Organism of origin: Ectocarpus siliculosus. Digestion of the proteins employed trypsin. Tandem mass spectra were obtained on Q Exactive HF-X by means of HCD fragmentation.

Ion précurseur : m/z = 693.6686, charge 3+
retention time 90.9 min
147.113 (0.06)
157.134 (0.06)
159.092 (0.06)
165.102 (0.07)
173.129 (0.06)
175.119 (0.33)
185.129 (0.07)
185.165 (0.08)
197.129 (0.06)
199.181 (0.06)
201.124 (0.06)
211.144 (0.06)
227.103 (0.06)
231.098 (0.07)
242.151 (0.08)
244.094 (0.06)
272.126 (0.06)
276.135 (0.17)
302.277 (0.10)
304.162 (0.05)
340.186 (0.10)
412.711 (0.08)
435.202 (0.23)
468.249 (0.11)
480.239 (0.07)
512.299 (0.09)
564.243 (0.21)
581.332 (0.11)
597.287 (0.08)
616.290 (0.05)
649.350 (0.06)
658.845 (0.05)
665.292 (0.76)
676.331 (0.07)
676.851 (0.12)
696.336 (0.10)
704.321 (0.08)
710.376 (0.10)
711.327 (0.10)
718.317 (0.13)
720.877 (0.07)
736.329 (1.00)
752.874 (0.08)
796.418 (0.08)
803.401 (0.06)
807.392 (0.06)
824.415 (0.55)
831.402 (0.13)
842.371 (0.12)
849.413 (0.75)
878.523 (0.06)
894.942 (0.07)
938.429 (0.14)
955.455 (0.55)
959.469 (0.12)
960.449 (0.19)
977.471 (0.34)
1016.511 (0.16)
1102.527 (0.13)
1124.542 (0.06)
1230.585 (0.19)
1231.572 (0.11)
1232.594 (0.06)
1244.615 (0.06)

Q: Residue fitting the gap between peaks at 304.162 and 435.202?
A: The separation is 131.040, consistent with methionine (M) at residue mass 131.040.

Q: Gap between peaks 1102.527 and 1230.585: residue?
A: The peaks are 128.058 apart, matching glutamine (Q) with residue mass 128.059.

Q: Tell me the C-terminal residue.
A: Arginine, symbol R.

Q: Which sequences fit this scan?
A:
- IPELQENMFQLATEMER, probability 99%

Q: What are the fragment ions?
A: y_6 (736.329); y_5 (665.292); y_7 (849.413); b_8 (955.455); b_7 (824.415); y_8 (977.471); y_1 (175.119); y_3 (435.202); y_4 (564.243); y_8-NH3 (960.449); b_10 (1230.585); int(FQ) (276.135); b_8-NH3 (938.429); y_6-H2O (718.317); b_9 (1102.527); y_7-H2O (831.402); y_8-H2O (959.469); b_5 (581.332); b_3 (340.186); int(PELQEN) (711.327); b_6 (710.376); int(LQ) (242.151); int(PELQE) (597.287); int(TE) (231.098); int(LA) (185.129); y_8-H2O²⁺ (480.239); int(PE) (227.103); int(LA-CO) (157.134); int(EN) (244.094); b_7-NH3 (807.392); y_9 (1124.542); b_2 (211.144); y_2 (304.162)
Probably co-isolated: VSSTEEAVALGNLLM[Oxidation]DLGYFHHVTR [z=4] - y_5 (649.350); y_6 (796.418); y_8 (1016.511); y_10 (1244.615)